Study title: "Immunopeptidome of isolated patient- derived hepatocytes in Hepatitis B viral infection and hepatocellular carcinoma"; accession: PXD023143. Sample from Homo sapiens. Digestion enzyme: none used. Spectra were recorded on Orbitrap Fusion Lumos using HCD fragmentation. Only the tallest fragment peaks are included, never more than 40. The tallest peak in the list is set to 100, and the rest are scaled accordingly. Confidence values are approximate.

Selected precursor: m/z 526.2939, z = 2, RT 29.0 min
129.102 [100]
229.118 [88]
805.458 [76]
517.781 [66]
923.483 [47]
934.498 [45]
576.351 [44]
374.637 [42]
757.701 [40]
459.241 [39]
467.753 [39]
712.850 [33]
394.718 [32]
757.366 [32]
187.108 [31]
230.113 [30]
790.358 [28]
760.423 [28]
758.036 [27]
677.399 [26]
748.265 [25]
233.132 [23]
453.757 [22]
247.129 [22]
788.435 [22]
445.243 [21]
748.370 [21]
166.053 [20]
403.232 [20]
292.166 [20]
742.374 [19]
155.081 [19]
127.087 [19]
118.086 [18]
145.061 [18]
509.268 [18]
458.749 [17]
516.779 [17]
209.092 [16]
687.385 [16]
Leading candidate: KYKGVTQEV 99%
PTMs: none
Chemical formula: C47H78N12O15
Monoisotopic mass: 1050.5710 Da
Explained intensity: 53%
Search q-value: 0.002
Protein's organism: Homo sapiens
Precursor neutral mass: 1050.573 Da
Peak identities:
| m/z | ion |
|---|---|
| 118.086 | y1 |
| 247.129 | y2 |
| 760.423 | y7 |
| 923.483 | y8 |
| 292.166 | b2 |
| 576.351 | b5 |
| 677.399 | b6 |
| 805.458 | b7 |
| 403.232 | b7++ |
| 934.498 | b8 |
| 467.753 | b8++ |
| 229.118 | y2-H2O |
| 788.435 | b7-NH3 |
| 394.718 | b7-NH3++ |
| 458.749 | b8-H2O++ |
| 459.241 | b8-NH3++ |
| 517.781 | precursor-NH3++ |
| 230.113 | internal TQ |